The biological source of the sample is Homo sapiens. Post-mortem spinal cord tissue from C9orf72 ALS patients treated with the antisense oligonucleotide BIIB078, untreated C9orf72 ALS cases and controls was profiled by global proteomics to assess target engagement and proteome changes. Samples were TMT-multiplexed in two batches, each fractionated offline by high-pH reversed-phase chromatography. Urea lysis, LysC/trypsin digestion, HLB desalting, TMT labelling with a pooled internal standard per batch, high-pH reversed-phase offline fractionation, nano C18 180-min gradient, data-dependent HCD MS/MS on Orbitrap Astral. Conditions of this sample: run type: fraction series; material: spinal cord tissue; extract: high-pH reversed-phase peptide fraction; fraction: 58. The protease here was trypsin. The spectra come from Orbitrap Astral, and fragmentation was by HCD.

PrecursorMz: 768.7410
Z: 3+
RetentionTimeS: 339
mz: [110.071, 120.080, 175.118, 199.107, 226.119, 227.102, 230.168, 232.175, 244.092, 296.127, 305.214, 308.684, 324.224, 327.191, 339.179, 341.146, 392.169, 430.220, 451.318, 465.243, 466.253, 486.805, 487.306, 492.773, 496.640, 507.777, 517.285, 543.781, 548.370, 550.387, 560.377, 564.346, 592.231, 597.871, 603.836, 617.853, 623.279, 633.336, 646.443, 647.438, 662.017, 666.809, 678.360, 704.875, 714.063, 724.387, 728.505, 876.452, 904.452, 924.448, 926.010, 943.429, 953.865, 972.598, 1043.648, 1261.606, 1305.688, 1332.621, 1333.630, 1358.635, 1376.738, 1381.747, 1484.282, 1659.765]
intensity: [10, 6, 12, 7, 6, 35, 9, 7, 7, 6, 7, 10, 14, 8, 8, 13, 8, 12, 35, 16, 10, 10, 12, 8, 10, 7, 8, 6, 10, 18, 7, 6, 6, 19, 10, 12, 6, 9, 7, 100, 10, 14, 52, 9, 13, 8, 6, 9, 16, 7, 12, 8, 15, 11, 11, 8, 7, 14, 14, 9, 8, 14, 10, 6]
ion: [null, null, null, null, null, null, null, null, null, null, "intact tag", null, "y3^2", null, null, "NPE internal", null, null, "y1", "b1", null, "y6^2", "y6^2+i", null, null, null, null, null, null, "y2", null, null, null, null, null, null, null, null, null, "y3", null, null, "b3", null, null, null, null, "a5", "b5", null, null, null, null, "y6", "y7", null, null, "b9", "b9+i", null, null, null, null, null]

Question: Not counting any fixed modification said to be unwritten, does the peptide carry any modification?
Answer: Yes, it is modified: a TMTpro tag on the N-terminus, carbamidomethylation on C1 and a TMTpro tag on K15.

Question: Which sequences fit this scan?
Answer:
1) [+304.2071]-C[+57.0215]VNPENENAPEVPVK[+304.2071] [very high]

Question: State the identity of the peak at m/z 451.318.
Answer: m/z 451.318 is assigned as y1, that is, the last residue (K), charge 1+.